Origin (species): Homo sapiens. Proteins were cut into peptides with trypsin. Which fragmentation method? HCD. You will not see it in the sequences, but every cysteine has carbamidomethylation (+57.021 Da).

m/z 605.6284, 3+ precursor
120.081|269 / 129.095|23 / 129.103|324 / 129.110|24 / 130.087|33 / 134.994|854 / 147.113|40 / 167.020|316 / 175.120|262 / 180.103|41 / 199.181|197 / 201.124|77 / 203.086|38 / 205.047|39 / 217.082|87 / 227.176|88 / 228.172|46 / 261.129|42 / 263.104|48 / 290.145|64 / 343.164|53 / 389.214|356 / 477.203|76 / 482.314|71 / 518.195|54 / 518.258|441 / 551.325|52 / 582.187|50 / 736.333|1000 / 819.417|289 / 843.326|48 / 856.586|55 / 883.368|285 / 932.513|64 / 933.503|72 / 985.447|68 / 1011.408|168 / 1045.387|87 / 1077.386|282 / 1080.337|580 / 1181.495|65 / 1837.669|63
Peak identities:
175.120	y(1)
290.145	y(2)
389.214	y(3)
518.258	y(4)
736.333	y(6)
883.368	y(7)
228.172	b(2)
932.513	b(8)
217.082	int(TD)
261.129	int(LM[Oxidation])
263.104	int(DF)
477.203	int(TDLM[Oxidation])
120.081	imm. F
Possible sequences:
- VKDFLTDLM[Oxidation]MSEVDR (0.98)
Mods: oxidation on M9 | Theoretical neutral mass: 1813.8590 Da | Precursor error: +2.4 ppm | Matched intensity: 42% | Observed mass: 1813.863 Da